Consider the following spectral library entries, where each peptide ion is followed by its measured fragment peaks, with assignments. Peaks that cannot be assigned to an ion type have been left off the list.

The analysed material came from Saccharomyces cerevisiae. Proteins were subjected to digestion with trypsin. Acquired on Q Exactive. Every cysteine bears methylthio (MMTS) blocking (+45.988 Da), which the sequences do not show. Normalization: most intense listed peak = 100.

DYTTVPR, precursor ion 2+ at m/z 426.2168
70.066	48	imm. P
72.081	63	imm. V
74.060	31	imm. T
88.040	13	a1
112.087	6	imm. R-NH3
136.075	48	imm. Y
158.092	5	y1-NH3
175.119	32	y1
251.102	100	a2
255.144	16	y2-NH3
272.171	24	y2
279.096	8	b2
371.240	15	y3
472.286	35	y4
573.333	57	y5
ID confidence: confident, 99%

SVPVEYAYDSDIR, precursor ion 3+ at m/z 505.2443
136.075	100	imm. Y
159.112	58	a2
175.118	29	y1
187.107	9	b2
288.202	70	y2
326.170	26	PVE internal
489.236	6	PVEY internal
490.261	31	y4
560.271	8	PVEYA internal
605.286	36	y5
768.347	20	y6
839.387	6	y7
1002.447	6	y8
1131.480	15	y9
ID confidence: confident, 99%

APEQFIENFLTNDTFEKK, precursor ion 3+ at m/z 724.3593
169.096	20	b2
275.207	10	y2
298.139	8	b3
355.159	27	PEQ internal
502.228	19	PEQF internal
573.264	10	b5
652.362	23	y5
686.349	22	b6
749.380	9	y6-H2O
767.384	18	y6
815.394	25	b7
881.426	41	y7
912.408	9	b8-NH3
929.424	34	b8
964.479	8	y8-H2O
982.483	100	y8
1059.484	9	b9-NH3
1076.514	15	b9
1095.553	33	y9
ID confidence: confident, 99%

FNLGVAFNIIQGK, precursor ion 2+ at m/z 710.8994
101.071	6	imm. Q
120.081	100	imm. F
129.102	33	y1-H2O
147.112	9	y1
186.123	6	y2-H2O
204.134	5	y2
228.134	10	GVA internal
245.092	6	b2-NH3
262.119	35	b2
270.181	6	LGV internal
285.155	5	NLG internal
332.192	8	y3
375.202	6	b3
410.238	8	y7^2
415.198	6	b4-NH3
445.276	9	y4
446.236	3	AFNI internal
819.477	13	y7
890.505	15	y8
1046.603	10	y10
ID confidence: confident, 99%